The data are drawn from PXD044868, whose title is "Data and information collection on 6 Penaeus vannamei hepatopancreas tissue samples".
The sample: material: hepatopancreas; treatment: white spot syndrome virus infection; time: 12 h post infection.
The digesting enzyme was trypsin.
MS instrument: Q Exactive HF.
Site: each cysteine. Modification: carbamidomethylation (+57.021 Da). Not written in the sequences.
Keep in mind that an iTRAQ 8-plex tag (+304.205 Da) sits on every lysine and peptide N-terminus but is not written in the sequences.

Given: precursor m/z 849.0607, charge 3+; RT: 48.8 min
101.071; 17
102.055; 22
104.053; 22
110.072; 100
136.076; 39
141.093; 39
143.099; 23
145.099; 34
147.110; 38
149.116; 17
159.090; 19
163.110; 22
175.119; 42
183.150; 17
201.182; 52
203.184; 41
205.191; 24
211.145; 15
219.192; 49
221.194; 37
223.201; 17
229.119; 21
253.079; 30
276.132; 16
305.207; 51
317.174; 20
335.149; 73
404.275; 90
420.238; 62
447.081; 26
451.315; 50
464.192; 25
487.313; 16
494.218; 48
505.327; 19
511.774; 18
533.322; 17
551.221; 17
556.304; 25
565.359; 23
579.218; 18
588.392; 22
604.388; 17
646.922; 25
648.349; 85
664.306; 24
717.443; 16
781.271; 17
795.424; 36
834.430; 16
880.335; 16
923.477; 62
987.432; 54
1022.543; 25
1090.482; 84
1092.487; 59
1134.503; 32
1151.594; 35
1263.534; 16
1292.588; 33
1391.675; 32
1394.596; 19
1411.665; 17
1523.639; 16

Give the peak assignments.
- 175.119: y1
- 335.149: y2
- 464.192: y3
- 551.221: y4
- 664.306: y5
- 987.432: y8
- 494.218: y8(2+)
- 1134.503: y9
- 1263.534: y10
- 1394.596: y11
- 1523.639: y12
- 420.238: b1
- 533.322: b2
- 648.349: b3
- 795.424: b4
- 923.477: b5
- 1022.543: b6
- 1151.594: b7
- 1411.665: b9
- 505.327: a2
- 229.119: int(LD)
- 276.132: int(FQ)
- 101.071: imm Q
- 102.055: imm E
- 104.053: imm M
- 110.072: imm H

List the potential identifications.
DLDFQVEMEFHGELSECR
Confidence: high

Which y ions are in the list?
y1, y2, y3, y4, y5, y8, y9, y10, y11 and y12.

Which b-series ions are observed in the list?
b1, b2, b3, b4, b5, b6, b7 and b9.